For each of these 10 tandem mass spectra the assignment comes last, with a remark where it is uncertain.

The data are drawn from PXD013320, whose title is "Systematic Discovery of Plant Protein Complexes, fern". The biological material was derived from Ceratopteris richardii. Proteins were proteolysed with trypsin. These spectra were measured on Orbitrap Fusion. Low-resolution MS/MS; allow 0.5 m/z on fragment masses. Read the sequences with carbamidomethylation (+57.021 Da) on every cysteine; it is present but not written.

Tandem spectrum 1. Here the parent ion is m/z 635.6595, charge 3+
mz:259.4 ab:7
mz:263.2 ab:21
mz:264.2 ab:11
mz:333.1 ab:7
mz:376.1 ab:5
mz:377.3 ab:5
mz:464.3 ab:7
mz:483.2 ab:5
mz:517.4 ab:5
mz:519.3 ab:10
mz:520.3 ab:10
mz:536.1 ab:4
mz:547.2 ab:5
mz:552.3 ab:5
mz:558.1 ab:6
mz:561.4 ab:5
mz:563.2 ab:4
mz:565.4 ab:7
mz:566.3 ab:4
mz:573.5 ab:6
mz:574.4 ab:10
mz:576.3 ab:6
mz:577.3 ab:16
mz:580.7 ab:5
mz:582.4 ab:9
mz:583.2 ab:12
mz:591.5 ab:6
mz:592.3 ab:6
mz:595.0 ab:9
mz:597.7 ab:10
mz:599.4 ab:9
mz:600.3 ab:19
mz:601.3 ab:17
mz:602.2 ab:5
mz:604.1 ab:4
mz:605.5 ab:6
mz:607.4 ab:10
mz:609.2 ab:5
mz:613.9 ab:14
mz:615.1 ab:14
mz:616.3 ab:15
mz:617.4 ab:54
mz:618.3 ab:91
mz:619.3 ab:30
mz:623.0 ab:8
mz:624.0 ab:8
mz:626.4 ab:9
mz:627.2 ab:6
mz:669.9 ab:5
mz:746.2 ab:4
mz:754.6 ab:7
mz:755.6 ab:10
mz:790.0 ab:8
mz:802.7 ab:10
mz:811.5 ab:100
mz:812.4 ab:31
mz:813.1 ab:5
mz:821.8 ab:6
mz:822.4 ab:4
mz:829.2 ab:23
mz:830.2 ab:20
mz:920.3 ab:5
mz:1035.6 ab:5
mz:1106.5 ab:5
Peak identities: none
Peptide: no reliable match
Precursor neutral mass: 1903.957 Da

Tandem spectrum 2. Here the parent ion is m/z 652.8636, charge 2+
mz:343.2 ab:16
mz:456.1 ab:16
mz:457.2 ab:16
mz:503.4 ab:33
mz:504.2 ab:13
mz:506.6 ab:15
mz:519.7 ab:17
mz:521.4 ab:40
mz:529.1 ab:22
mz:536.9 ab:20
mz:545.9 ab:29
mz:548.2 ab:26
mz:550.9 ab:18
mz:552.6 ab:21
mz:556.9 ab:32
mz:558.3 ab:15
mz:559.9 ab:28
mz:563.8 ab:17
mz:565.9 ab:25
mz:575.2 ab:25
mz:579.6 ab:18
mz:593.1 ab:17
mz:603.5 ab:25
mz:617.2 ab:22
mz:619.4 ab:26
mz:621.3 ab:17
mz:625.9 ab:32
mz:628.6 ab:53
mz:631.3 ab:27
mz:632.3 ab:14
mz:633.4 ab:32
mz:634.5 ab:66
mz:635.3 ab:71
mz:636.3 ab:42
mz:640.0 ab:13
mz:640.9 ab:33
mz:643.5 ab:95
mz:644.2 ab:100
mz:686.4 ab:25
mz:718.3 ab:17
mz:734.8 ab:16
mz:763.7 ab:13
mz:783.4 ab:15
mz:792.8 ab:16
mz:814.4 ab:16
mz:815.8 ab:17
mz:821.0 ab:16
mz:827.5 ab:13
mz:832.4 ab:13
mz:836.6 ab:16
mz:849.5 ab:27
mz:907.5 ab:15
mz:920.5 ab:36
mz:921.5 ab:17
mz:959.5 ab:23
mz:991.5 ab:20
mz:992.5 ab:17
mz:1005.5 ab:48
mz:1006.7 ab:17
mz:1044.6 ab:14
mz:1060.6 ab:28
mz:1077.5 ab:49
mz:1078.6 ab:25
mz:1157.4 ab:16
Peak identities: none
Peptide: unassigned
Precursor neutral mass: 1303.713 Da

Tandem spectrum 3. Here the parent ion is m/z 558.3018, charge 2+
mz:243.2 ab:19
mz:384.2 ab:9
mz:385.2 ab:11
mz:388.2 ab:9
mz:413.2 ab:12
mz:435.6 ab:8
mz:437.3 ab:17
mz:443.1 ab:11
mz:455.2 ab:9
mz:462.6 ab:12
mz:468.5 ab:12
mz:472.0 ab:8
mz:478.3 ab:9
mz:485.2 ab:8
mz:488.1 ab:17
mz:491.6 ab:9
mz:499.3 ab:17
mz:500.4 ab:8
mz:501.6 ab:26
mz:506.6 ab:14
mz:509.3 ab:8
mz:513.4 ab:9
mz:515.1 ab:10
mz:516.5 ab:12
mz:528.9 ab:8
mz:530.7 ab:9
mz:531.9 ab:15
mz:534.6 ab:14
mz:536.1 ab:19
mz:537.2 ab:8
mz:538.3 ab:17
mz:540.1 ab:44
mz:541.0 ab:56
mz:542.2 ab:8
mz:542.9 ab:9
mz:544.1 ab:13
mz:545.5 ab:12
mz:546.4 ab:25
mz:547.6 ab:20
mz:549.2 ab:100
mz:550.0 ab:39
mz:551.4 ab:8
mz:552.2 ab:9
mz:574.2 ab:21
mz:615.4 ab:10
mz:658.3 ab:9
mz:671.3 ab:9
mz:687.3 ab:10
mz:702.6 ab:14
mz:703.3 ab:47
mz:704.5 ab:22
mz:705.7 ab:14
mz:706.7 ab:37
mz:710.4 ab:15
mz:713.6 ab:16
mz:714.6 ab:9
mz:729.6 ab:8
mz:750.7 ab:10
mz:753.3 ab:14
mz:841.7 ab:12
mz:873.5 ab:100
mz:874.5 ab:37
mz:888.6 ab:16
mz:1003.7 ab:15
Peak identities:
- 873.5: y8
- 549.2: precursor-H2O^2+
- 703.3: y6
- 874.5: y8 13C
- 704.5: y6 13C
- 574.2: y5
- 243.2: b2
- 437.3: y8^2+
- 710.4: b7-H2O
- 413.2: b4
- 385.2: a4
- 388.2: y3
Peptide: LEGLEDALQK
Conf.: 75%
Alternatives: other (25%)
Precursor neutral mass: 1114.589 Da

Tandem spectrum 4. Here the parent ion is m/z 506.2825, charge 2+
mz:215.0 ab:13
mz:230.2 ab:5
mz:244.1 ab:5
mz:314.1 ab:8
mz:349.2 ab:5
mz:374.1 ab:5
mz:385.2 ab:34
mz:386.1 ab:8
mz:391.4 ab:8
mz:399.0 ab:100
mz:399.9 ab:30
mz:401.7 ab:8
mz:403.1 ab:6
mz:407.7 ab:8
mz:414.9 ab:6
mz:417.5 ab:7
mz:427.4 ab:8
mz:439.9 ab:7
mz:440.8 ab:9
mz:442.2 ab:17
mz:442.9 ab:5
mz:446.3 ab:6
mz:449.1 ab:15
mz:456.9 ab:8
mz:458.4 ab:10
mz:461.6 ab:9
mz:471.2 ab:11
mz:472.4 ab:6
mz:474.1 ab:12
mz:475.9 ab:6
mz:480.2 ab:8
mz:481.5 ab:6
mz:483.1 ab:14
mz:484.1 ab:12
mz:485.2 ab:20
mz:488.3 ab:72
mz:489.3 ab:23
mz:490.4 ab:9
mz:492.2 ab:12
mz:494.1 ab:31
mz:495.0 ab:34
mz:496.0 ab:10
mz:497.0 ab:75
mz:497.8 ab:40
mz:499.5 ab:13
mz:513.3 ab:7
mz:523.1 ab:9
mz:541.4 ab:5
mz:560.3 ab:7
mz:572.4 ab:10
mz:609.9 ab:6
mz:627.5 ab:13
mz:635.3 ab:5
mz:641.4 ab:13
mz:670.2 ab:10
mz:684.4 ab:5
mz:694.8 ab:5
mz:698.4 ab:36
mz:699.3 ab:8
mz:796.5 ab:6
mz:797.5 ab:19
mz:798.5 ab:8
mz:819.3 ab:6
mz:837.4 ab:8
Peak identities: none
Peptide: no peptide assigned
Precursor neutral mass: 1010.550 Da

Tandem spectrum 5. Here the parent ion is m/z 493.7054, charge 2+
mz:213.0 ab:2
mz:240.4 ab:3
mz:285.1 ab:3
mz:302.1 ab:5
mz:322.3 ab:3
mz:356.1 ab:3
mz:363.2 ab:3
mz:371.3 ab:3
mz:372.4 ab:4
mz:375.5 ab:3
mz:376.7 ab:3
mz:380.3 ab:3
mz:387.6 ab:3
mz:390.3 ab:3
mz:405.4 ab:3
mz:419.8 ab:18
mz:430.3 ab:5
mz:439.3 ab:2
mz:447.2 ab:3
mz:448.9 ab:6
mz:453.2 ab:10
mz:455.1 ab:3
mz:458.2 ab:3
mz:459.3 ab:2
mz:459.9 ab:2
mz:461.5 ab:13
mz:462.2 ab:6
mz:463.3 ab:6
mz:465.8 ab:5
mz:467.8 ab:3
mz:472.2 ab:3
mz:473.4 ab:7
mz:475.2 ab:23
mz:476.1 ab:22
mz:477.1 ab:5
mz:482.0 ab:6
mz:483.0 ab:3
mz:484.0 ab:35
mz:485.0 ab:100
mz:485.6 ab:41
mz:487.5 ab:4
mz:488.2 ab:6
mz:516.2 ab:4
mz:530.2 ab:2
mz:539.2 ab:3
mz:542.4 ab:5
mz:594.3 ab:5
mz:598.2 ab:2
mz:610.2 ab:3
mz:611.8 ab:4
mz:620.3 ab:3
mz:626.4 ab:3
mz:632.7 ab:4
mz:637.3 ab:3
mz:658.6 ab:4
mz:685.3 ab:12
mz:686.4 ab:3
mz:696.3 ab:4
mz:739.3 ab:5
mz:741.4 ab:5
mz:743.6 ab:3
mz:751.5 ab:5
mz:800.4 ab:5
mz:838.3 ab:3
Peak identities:
- 485.0: precursor-H2O^2+
- 485.6: precursor-NH3^2+
- 685.3: y5
- 302.1: b2
- 800.4: y6
- 686.4: y5 13C
- 322.3: y2
Peptide: WDSM(+15.99)EFR
Conf.: 55%
Alternatives: other (45%)
Precursor neutral mass: 985.396 Da

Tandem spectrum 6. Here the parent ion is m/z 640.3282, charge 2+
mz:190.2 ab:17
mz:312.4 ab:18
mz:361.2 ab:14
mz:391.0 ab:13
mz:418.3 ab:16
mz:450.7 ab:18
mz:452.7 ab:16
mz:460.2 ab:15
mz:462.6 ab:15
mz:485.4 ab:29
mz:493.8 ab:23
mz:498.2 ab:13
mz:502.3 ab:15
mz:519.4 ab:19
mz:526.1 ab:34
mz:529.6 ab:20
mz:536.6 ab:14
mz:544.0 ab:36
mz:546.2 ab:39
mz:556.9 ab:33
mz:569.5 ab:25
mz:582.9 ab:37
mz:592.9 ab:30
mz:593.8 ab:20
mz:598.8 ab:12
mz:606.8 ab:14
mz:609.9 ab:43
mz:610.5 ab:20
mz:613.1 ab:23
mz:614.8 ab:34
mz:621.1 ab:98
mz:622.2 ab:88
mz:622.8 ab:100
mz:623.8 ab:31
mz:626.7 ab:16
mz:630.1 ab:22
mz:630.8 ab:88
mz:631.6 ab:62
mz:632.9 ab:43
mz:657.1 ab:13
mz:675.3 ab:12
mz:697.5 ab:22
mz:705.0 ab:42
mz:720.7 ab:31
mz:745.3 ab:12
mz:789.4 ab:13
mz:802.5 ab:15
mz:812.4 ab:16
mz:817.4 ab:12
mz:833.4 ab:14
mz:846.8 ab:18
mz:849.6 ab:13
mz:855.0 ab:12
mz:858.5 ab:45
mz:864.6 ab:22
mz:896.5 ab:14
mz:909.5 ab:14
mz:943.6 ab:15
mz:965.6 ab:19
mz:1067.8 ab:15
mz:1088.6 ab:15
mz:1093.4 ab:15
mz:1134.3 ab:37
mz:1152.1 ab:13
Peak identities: none
Peptide: no confident match
Precursor neutral mass: 1278.642 Da

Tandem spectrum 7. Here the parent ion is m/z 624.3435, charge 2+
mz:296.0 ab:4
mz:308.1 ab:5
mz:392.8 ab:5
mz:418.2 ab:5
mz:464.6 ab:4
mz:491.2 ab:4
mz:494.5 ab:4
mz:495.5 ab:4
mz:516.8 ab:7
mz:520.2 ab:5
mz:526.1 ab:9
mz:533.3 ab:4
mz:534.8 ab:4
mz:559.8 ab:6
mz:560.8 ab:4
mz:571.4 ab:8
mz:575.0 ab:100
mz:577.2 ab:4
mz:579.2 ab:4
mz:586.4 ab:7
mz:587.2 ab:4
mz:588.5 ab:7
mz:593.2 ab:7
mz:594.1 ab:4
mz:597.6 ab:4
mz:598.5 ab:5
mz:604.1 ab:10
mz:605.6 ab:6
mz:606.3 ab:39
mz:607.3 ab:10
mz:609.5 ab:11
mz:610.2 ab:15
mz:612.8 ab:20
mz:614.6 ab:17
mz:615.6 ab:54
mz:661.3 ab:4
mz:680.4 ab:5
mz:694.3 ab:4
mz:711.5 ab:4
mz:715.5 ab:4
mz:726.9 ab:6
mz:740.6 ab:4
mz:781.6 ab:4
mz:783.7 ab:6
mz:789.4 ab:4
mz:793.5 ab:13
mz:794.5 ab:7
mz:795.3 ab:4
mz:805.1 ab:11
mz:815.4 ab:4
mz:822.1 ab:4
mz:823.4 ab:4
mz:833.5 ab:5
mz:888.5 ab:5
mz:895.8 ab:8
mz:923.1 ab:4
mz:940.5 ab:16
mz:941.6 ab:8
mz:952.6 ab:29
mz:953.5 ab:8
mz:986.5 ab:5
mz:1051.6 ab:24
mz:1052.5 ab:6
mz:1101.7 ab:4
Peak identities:
- 575.0: y10^2+
- 615.6: precursor-H2O^2+
- 952.6: y8
- 1051.6: y9
- 953.5: y8 13C
- 1052.5: y9 13C
- 680.4: y5
- 715.5: b7
- 781.6: y6
- 1101.7: b10
- 533.3: y4
Peptide: VPVGNTFSLWK
Conf.: 95%
Chemical formula: C60H90N14O15
Protein's organism: Ceratopteris richardii
Precursor neutral mass: 1246.672 Da

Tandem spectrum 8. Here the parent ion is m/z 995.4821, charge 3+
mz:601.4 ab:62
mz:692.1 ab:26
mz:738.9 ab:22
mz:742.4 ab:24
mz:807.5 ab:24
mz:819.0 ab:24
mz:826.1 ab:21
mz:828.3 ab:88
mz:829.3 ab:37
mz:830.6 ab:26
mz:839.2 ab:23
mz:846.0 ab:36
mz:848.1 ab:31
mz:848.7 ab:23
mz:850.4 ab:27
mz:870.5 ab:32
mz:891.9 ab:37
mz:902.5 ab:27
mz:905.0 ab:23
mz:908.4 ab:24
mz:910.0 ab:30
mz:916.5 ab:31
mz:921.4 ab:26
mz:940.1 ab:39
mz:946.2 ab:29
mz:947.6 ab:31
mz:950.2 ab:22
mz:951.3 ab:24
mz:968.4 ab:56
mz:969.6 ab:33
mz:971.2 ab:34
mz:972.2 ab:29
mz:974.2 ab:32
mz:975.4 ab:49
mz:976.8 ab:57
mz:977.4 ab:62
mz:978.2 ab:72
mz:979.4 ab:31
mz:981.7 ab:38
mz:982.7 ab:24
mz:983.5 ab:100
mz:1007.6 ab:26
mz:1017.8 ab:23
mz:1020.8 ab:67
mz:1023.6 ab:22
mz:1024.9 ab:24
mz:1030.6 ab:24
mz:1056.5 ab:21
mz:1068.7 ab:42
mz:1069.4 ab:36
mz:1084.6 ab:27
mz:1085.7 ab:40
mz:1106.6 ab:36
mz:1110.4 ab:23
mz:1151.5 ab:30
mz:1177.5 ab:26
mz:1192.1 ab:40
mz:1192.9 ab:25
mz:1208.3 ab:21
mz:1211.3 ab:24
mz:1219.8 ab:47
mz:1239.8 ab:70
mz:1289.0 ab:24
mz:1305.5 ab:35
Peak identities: none
Peptide: no reliable match
Precursor neutral mass: 2983.424 Da

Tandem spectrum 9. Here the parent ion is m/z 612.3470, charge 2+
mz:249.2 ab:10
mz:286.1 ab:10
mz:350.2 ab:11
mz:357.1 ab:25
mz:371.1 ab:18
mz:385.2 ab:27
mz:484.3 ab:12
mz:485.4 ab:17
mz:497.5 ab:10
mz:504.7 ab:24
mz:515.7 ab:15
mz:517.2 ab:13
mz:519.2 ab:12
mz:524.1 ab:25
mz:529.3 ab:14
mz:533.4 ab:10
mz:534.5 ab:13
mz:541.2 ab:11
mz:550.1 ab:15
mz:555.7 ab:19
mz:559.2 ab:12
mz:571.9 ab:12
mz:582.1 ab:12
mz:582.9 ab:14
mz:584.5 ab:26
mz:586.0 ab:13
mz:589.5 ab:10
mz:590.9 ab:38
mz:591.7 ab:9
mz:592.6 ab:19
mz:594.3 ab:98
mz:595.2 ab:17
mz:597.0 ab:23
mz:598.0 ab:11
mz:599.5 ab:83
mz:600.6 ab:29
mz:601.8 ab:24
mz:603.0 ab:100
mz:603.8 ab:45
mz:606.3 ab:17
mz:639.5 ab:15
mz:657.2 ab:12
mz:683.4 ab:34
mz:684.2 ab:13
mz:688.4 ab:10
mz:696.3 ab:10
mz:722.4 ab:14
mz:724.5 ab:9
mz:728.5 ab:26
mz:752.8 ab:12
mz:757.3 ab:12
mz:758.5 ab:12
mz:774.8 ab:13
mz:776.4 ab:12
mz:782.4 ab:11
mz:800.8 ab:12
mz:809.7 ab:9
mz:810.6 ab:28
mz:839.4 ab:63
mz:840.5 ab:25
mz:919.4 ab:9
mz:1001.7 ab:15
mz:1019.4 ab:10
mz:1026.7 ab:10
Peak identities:
- 603.0: precursor-H2O^2+
- 839.4: y8
- 683.4: y6
- 385.2: b4
- 584.5: y5
- 357.1: a4
- 840.5: y8 13C
- 524.1: b6-NH3
- 371.1: y3
- 485.4: y4
- 722.4: b8-NH3
- 684.2: y6 13C
- 782.4: y7
- 541.2: b6
- 286.1: b3
Peptide: GNNVGVVVNPVR
Conf.: 90%
Chemical formula: C52H90N18O16
Protein's organism: Ceratopteris richardii
Precursor neutral mass: 1222.679 Da

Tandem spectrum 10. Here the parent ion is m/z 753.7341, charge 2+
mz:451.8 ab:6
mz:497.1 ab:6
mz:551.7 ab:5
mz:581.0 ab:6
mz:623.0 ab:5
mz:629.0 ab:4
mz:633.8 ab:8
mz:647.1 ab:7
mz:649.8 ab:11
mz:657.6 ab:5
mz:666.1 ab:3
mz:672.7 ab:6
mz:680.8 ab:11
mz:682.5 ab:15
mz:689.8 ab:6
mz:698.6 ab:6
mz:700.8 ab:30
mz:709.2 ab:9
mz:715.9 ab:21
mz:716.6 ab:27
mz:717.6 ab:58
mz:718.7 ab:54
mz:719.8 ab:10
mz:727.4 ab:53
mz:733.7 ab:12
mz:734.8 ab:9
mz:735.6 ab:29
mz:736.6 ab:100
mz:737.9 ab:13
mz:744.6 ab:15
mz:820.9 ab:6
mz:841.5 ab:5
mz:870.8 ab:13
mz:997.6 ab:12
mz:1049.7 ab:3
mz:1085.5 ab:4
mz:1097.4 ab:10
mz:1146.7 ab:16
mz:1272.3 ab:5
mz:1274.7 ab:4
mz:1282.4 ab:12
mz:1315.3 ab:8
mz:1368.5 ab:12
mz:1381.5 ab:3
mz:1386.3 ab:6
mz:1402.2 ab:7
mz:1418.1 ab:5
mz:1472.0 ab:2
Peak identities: none
Peptide: no reliable match
Precursor neutral mass: 1505.454 Da